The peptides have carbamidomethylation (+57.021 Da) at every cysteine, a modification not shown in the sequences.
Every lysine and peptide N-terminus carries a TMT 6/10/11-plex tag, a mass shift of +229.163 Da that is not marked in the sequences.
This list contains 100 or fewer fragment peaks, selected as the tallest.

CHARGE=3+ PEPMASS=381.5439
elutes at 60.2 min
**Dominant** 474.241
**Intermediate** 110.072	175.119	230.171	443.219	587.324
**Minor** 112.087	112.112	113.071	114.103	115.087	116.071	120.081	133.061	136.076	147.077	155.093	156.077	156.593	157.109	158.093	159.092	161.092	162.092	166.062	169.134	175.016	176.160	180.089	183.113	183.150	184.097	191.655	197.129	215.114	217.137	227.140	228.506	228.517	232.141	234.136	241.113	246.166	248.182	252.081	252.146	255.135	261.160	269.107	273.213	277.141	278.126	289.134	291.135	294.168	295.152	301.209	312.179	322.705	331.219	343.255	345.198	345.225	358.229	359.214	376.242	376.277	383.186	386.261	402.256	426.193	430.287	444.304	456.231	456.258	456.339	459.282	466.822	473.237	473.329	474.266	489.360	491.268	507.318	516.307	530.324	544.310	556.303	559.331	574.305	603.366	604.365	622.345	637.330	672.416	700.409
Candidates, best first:
1) EDILMHR (confident, 99%)
Chemical formula: C46[13C]4H84N13[15N]O14S | Calculated mass: 1141.6117 Da | Share of listed intensity explained: 64% | Protein match: Cys-Gly metallodipeptidase DUG1 (DUG1, P43616) | Position in protein: 307-313 | Observed mass: 1141.610 Da
Matched peaks: 110.072 [Imm-H]; 112.087 [Imm-R-NH3]; 156.593 [y2²⁺]; 157.109 [y1-H2O]; 158.093 [y1-NH3]; 175.119 [y1]; 230.171 [cleaved tag]; 241.113 [internal MH-CO]; 269.107 [internal MH]; 294.168 [y2-H2O]; 295.152 [y2-NH3]; 312.179 [y2]; 331.219 [a1]; 359.214 [b1]; 426.193 [y3-NH3]; 443.219 [y3]; 456.231 [b2-H2O]; 474.241 [b2]; 556.303 [y4]; 559.331 [a3]; 587.324 [b3]; 672.416 [a4]; 700.409 [b4]

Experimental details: Source organism: Saccharomyces cerevisiae. Sample conditions: strain: BY4743 (diploid); material: isolated nuclei. Digestion enzyme: trypsin. Mass spectrometer: Q Exactive.